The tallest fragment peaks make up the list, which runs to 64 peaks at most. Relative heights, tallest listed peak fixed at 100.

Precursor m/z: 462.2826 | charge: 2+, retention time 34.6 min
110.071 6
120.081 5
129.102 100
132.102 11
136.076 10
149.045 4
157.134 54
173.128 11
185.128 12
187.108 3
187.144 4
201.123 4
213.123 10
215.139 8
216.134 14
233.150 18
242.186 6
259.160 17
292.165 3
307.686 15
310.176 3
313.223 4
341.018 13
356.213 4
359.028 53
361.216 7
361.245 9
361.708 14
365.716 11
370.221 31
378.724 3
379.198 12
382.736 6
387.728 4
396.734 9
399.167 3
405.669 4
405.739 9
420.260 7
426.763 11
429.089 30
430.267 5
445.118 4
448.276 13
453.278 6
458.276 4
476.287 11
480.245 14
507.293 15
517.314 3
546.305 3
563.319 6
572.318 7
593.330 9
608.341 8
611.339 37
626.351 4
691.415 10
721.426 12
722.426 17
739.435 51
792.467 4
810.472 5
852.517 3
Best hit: ALKYSKTL - 99%
Molecular formula: C43H74N10O12
Mass error: +2.0 ppm
Intensity explained: 54%
Backbone bonds with an ion: 7 of 7
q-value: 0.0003
Protein match: AF4/FMR2 family member 4 (AFF4, Q9UHB7)
Protein positions: 1021-1028
Neutral mass: 922.551 Da
Residues the ladder does not order: none
Peaks accounted for:
| m/z | ion |
|---|---|
| 132.102 | y1 |
| 233.150 | y2 |
| 361.245 | y3 |
| 448.276 | y4 |
| 611.339 | y5 |
| 739.435 | y6 |
| 370.221 | y6 2+ |
| 852.517 | y7 |
| 426.763 | y7 2+ |
| 185.128 | b2 |
| 313.223 | b3 |
| 476.287 | b4 |
| 563.319 | b5 |
| 691.415 | b6 |
| 792.467 | b7 |
| 396.734 | b7 2+ |
| 215.139 | y2-H2O |
| 430.267 | y4-H2O |
| 593.330 | y5-H2O |
| 721.426 | y6-H2O |
| 361.216 | y6-H2O 2+ |
| 361.708 | y6-NH3 2+ |
| 458.276 | b4-H2O |
| 387.728 | b7-H2O 2+ |
| 157.134 | a2 |
| 453.278 | precursor-H2O 2+ |
| 216.134 | int SK |
| 242.186 | int LK |
| 292.165 | int KY |
| 379.198 | int KYS |
| 480.245 | int YSKT |
| 507.293 | int KYSK |
| 136.076 | immonium Y |

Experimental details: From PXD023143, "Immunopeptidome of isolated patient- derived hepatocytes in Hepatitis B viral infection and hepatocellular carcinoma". The sample was sourced from Homo sapiens. The peptides went into the measurement without being digested by a protease. For these measurements the instrument was Orbitrap Fusion Lumos and fragmentation was done by HCD.